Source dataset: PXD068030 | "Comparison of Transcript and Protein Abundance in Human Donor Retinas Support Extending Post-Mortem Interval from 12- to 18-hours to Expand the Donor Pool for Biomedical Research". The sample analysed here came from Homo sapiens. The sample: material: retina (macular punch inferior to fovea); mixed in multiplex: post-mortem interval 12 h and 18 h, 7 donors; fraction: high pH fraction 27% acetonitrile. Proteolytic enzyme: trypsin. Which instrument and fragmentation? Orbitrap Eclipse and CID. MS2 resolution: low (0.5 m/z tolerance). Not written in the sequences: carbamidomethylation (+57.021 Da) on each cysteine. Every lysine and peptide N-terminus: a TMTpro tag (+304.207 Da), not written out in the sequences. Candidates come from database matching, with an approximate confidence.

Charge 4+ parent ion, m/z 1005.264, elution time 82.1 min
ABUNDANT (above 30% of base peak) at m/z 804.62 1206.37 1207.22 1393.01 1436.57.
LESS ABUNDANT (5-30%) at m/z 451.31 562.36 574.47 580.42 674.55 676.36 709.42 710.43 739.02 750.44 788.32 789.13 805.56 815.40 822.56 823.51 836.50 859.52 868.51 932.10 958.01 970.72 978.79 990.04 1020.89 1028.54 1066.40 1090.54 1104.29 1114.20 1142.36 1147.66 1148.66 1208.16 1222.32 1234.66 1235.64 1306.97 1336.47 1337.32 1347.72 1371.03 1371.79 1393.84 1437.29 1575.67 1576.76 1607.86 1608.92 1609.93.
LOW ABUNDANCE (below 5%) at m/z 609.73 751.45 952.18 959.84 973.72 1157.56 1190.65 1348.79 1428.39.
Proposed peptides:
1) DIYYNNMEEVCGGEKPYLSPDILEEK	99%
Mods: only the fixed ones | Elemental formula: C160[13C]21H280N34[15N]6O57S2 | Monoisotopic mass: 4017.0209 Da | Bond coverage: 12 of 25 | Protein: Atlastin-3 (ATL3, Q6DD88) | Position in protein: 361-386 | Observed mass: 4017.027 Da | Residues whose order the peaks leave open: D1-Y4, N5-E9, G12-E14, P16-L18, P20-I22
Assignments:
451.31,y1
580.42,y2
709.42,y3
822.56,y4
1147.66,y7
574.47,y7^2+
1234.66,y8
1607.86,y11
804.62,y11^2+
1020.89,y12^2+
1142.36,y15^2+
1222.32,y16^2+
859.52,b4
739.02,b9^2+
1575.67,b10
990.04,b14^2+
1206.37,b15^2+
1393.01,b18^2+
1436.57,b19^2+
562.36,y2-18
1190.65,a7
674.55,y9^2+ or b8^2+
1336.47,y18^2+ or b17^2+
710.43,y3 13C
823.51,y4 13C
1148.66,y7 13C
1235.64,y8 13C
1576.76,b10 13C
1608.92,y11 13C